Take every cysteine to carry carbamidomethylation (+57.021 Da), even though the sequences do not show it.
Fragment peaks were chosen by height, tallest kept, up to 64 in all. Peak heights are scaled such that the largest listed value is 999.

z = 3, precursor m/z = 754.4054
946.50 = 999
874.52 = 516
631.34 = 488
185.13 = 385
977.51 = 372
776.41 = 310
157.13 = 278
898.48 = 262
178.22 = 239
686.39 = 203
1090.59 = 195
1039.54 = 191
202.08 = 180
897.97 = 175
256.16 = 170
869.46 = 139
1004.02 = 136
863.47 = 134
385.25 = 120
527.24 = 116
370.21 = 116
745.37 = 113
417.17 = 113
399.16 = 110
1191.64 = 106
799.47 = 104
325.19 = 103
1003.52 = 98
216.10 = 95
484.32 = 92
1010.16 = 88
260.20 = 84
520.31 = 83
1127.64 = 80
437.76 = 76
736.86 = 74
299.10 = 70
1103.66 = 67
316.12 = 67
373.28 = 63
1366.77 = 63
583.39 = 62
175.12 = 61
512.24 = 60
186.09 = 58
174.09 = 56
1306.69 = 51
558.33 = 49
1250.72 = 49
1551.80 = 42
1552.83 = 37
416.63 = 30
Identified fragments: a2 157.13, y1 175.12, b2 185.13, internal-AN 186.09, b3 256.16, b4 370.21, y3 385.25, y8^2 437.76, y4 484.32, internal-PGSVAD 527.24, y5 583.39, y14^2 776.41, y16^2 869.46, y8 874.52, y17^2 897.97, y17^2 13C 898.48, y18^2 946.50, y19^2 1003.52, y19^2 13C 1004.02, y10 1103.66, y11 1250.72
Best match: ALANPGSVADDFTKPGHVVPLR
Match confidence: confident
Modifications: none
Formula: C101H161N29O30
Theoretical neutral mass: 2260.1964 Da
Mass error: -0.9 ppm
Cleavages seen: 13 of 21
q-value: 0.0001
Protein match: Riboflavin biosynthesis protein RibBA (ribAB, I7GAE8)

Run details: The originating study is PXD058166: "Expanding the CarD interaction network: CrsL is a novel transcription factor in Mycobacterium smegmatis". Species of origin: Mycolicibacterium smegmatis. Protease used: trypsin. Spectra were recorded on Orbitrap Fusion Lumos using HCD fragmentation.